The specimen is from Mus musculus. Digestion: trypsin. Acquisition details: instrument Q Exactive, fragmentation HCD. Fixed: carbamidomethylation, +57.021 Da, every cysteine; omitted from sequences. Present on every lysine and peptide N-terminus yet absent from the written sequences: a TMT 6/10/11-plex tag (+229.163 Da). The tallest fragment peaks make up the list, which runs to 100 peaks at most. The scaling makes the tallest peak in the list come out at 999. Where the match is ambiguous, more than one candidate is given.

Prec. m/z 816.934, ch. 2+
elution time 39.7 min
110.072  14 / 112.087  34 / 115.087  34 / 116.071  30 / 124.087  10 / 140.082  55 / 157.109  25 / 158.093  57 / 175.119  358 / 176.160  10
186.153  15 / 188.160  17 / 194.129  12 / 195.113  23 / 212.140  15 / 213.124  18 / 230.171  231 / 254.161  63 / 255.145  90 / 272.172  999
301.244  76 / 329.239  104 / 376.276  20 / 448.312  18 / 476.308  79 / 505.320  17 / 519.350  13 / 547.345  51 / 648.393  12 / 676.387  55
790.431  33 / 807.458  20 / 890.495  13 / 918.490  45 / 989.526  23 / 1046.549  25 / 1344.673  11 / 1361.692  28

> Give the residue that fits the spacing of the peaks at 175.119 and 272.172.
Observed 97.053, residue mass 97.053, matched to proline (P).

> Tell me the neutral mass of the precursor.
The expression (m/z − 1.00728) × 2 evaluates to 1631.853 Da.

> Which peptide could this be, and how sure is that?
VFAENQAGLSDPR
Conf.: 99%

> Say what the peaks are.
[(272.172, "y2"), (175.119, "y1"), (230.171, "intact tag"), (329.239, "b1"), (255.145, "y2-NH3"), (476.308, "b2"), (301.244, "a1"), (254.161, "y2-H2O"), (158.093, "y1-NH3"), (676.387, "b4"), (547.345, "b3"), (918.490, "b6"), (112.087, "R-NH3 immonium"), (790.431, "b5"), (1361.692, "b11"), (1046.549, "b8"), (157.109, "y1-H2O"), (989.526, "b7"), (448.312, "a2"), (519.350, "a3"), (890.495, "a6"), (648.393, "a4"), (1344.673, "b11-NH3")]

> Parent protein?
Titin (Ttn, A2ASS6), residues 28236 to 28248.

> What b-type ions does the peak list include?
b1, b2, b3, b4, b5, b6, b7, b8 and b11.

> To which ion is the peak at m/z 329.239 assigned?
That peak, m/z 329.239, is b1: the first residue (V), charge 1+.

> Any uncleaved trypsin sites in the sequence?
Missed cleavages: none.